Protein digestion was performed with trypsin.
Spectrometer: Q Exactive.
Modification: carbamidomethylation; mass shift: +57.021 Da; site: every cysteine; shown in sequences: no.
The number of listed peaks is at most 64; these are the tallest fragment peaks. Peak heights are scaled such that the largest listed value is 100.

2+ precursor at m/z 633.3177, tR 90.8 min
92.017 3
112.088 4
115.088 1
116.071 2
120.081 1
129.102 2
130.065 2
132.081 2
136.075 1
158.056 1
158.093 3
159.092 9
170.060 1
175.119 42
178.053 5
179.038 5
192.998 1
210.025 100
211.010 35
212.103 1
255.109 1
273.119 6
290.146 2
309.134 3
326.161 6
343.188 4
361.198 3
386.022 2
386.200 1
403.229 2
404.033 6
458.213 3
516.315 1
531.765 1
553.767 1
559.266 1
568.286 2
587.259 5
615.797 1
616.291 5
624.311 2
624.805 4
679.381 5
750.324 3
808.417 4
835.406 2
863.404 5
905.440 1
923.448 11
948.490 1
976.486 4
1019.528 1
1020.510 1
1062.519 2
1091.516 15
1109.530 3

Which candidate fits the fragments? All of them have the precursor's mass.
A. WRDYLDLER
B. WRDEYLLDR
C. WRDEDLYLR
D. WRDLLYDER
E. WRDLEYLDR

WRDEYLLDR, labeled B.

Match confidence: 99%
Peak assignments:
imm(R-NH3)	112.088
imm(Y)	136.075
y1-NH3	158.093
imm(W)	159.092
y1	175.119
y2-NH3	273.119
y2	290.146
b2-NH3	326.161
b2	343.188
y3-NH3	386.200
y3	403.229
b3	458.213
y4	516.315
y8-NH3^2	531.765
a4	559.266
b4	587.259
prec-H2O^2	624.311
prec-NH3^2	624.805
y5	679.381
b5	750.324
y6	808.417
a6	835.406
b6	863.404
y7-H2O	905.440
y7	923.448
a7	948.490
b7	976.486
y8-NH3	1062.519
b8	1091.516